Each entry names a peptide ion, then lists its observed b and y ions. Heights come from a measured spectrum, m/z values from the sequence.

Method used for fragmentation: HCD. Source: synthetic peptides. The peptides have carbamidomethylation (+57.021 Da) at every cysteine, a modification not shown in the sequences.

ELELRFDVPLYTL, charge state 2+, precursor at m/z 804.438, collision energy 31
132.102 8 y1
233.150 66 y2
243.134 6 b2
372.177 1 b3
396.213 12 y3
452.232 2 b7++
501.766 7 b8++
550.293 27 b9++
606.350 32 y5
606.835 4 b10++
641.362 5 b5
688.366 5 b11++
705.418 2 y6
738.890 6 b12++
788.430 2 b6
903.457 75 b7
1002.525 100 b8
1099.578 2 b9
1123.615 2 y9
1212.662 88 b10
1236.699 2 y10
1365.741 2 y11
1375.726 37 b11

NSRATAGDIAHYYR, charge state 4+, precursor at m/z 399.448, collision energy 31
175.119 22 y1
202.082 1 b2
319.656 85 y4++
338.182 23 y2
355.174 56 y5++
355.842 1 y9+++
358.183 6 b3
411.716 47 y6++
429.220 4 b4
465.237 5 y12+++
469.230 29 y7++
494.248 32 y13+++
497.741 100 y8++
501.246 88 y3
530.268 8 b5
533.259 41 y9++
583.783 3 y10++
601.305 2 b6
638.305 80 y4
658.327 1 b7
709.342 68 y5
822.426 6 y6
937.453 2 y7
994.474 3 y8

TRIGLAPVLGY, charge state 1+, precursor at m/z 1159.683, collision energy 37
182.081 22 y1
239.103 19 y2
258.156 57 b2
352.187 44 y3
371.240 8 b3
428.262 16 b4
451.255 5 y4
541.346 35 b5
548.308 100 y5
612.383 41 b6
619.345 17 y6
808.504 13 b8
921.588 8 b9
978.609 22 b10
1058.636 25 y10

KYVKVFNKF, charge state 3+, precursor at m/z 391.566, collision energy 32
166.086 87 y1
292.166 13 b2
294.181 100 y2
391.732 33 y6++
408.224 67 y3
441.266 13 y7++
519.329 20 b4
522.797 20 y8++
555.293 80 y4
654.361 47 y5
782.456 67 y6
879.509 13 b7
881.524 13 y7

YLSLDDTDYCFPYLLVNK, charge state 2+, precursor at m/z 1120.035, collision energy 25
147.113 8 y1
261.156 68 y2
277.155 39 b2
360.224 66 y3
364.187 35 b3
473.308 71 y4
477.271 4 b4
586.392 28 y5
592.298 17 b5
707.325 12 b6
749.456 7 y6
808.372 8 b7
846.508 100 y7
881.903 2 y14++
923.399 17 b8
938.445 5 y15++
981.961 16 y16++
993.577 42 y8
1038.503 3 y17++
1086.463 7 b9
1153.607 47 y9
1246.493 6 b10
1316.671 29 y10
1393.562 10 b11
1431.698 26 y11
1490.614 3 b12
1532.745 16 y12
1647.772 17 y13
1653.678 3 b13
1762.799 23 y14
1766.762 5 b14
1875.883 4 y15
1879.846 3 b15
1962.915 8 y16

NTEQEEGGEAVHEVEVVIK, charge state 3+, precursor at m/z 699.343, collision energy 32
147.113 64 y1
216.098 100 b2
260.197 67 y2
345.140 24 b3
359.265 20 y3
458.334 22 y4
473.199 8 b4
476.777 47 y8++
526.311 9 y9++
561.830 14 y10++
587.376 13 y5
626.351 8 y11++
654.862 15 y12++
683.372 93 y13++
686.445 17 y6
747.894 65 y14++
812.415 70 y15++
815.487 32 y7
876.444 35 y16++
940.965 27 y17++
952.546 76 y8
991.489 6 y18++
1051.615 19 y9
1122.652 15 y10
1365.737 16 y13
1494.780 7 y14
1623.822 6 y15

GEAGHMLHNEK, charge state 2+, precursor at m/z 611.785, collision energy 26
147.113 10 y1
187.071 13 b2
390.198 22 y3
452.189 12 b5
454.724 19 y7++
474.211 15 b9++
483.235 30 y8++
518.753 100 y9++
527.257 21 y4
538.733 56 b10++
583.229 18 b6
640.341 29 y5
696.313 14 b7
771.382 25 y6
833.372 31 b8
908.441 14 y7
965.462 11 y8
1036.499 14 y9
1076.458 14 b10

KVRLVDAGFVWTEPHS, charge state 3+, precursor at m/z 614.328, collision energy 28
106.050 2 y1
243.109 11 y2
298.716 1 b5++
340.162 63 y3
356.229 5 b6++
378.669 22 y6++
391.748 5 b7++
420.259 13 b8++
428.203 12 y7++
469.204 12 y4
493.793 85 b9++
501.738 2 y8++
543.327 63 b10++
570.252 55 y5
596.424 4 b5
636.367 14 b11++
686.890 5 b12++
711.451 10 b6
751.412 5 b13++
756.331 100 y6
782.488 5 b7
799.938 2 b14++
839.510 22 b8
855.400 22 y7
856.941 2 y15++
986.578 45 b9
1002.468 2 y8
1085.647 24 b10
1130.526 1 y10